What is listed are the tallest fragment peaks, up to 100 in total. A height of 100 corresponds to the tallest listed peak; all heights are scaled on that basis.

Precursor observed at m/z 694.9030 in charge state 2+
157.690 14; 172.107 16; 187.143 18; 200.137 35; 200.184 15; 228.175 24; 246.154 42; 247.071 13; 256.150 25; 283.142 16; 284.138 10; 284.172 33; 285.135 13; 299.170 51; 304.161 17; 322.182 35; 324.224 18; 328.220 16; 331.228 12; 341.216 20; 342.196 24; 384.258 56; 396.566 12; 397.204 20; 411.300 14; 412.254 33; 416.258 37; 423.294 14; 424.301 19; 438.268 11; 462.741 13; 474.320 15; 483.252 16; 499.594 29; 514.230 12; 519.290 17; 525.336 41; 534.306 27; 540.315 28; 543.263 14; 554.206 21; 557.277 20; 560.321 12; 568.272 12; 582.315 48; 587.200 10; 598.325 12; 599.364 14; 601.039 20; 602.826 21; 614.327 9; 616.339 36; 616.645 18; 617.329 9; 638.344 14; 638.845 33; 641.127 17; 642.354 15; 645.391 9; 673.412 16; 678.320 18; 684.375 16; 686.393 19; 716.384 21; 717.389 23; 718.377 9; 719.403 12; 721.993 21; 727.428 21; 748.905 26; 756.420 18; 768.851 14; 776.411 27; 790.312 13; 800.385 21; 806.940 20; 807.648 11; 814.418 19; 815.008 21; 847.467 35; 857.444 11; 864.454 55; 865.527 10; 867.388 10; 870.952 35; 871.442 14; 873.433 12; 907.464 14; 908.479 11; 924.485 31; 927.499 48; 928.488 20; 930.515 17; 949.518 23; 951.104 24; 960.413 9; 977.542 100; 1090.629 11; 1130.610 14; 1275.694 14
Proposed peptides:
1. LANILFTQELAR [probable, 90%]
Modifications: none
Matched intensity: 26%
Cleavages seen: 7 of 11
From protein: Retinol dehydrogenase 11 (RDH11, Q8TC12)
Position in protein: 207-218
Protein's organism: Homo sapiens
Neutral mass: 1387.791 Da
Order not shown by the fragments: A2-N3, Q8-L10, A11-R12
Ion assignments:
246.154	y2
616.339	y5
717.389	y6
864.454	y7
977.542	y8
1090.629	y9
1275.694	y11
638.344	y11^2+
299.170	b3
412.254	b4
525.336	b5
598.325	y5-H2O
756.420	b7-NH3
384.258	a4
686.393	precursor-NH3^2+
341.216	int(NIL)

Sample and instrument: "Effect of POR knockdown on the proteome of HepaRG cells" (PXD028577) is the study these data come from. The sample was taken from Homo sapiens. Recorded for this sample: strain: HepaRG; material: differentiated HepaRG cells. Digestion of the proteins employed trypsin. Analysis was carried out on 6550 iFunnel Q-TOF LC/MS.